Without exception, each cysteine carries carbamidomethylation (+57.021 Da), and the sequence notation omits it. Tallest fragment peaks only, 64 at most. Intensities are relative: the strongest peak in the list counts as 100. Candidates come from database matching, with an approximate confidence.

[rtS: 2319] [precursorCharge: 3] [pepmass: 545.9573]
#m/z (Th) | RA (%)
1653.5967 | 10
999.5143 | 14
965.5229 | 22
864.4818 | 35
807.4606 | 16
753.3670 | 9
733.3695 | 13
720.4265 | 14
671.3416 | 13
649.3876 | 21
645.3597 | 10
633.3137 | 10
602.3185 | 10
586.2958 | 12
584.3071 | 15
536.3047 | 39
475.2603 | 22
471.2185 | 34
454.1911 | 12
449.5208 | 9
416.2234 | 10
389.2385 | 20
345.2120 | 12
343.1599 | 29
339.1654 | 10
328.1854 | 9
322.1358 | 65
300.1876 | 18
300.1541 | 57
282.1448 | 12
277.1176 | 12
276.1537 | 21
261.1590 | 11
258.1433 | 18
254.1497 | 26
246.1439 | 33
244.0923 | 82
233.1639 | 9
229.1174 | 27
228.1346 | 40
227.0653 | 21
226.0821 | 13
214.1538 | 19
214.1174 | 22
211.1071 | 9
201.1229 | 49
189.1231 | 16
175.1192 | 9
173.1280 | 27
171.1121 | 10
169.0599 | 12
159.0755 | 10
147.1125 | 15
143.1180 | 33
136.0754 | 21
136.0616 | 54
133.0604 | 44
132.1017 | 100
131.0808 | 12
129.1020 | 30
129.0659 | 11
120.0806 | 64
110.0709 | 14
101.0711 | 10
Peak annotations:
m/z 101.0711: Imm-Q
m/z 120.0806: Imm-F
m/z 129.1020: y1-H2O
m/z 147.1125: y1
m/z 226.0821: b2-H2O
m/z 227.0653: b2-NH3
m/z 244.0923: b2
m/z 258.1433: y2-H2O
m/z 276.1537: y2
m/z 343.1599: b3
m/z 389.2385: y3
m/z 454.1911: b4-NH3
m/z 471.2185: b4
m/z 536.3047: y4
m/z 584.3071: b5
m/z 649.3876: y5
m/z 671.3416: b6
m/z 720.4265: y6
m/z 807.4606: y7
m/z 864.4818: y8
m/z 965.5229: y9
Possible identities:
  DQVQISTGSALFIEK, probability 0.99
Modified residues: none
Elemental formula: C72H118N18O25
Calculated monoisotopic mass: 1634.8516 Da
Intensity explained: 37%
Backbone bonds with an ion: 13 of 14
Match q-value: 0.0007
Observed mass: 1634.850 Da

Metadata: Proteins were proteolysed with trypsin. Run on Q Exactive.